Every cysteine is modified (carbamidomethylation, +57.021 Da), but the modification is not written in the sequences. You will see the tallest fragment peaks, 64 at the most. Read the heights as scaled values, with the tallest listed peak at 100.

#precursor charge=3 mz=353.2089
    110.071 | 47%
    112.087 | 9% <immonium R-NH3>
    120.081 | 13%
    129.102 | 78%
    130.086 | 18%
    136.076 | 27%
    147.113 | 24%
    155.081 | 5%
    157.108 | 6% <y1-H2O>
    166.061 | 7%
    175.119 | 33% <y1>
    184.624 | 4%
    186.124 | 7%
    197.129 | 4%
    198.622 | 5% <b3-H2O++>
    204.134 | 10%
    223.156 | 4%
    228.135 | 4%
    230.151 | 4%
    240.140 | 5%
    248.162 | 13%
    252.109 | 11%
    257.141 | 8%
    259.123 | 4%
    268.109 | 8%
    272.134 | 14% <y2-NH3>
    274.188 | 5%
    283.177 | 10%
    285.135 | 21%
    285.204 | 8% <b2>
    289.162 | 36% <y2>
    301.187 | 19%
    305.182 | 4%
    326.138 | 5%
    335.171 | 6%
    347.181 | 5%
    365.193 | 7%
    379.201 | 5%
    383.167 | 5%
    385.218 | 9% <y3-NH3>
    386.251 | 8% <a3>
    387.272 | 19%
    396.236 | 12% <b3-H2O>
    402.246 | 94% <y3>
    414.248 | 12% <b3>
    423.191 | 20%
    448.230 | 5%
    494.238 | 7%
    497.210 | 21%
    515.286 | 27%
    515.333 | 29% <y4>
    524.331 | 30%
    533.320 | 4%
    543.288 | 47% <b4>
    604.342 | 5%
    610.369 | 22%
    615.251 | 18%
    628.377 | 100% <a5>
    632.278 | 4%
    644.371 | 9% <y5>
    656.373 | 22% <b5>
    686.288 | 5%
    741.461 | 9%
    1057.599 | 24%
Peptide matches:
- RKEEIINR: 99%
Modified residues: none
Error: +0.8 ppm
Backbone bonds with an ion: 6 of 7
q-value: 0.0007

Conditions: Protease for the digest: trypsin. The instrument in this experiment was Orbitrap Exploris 480.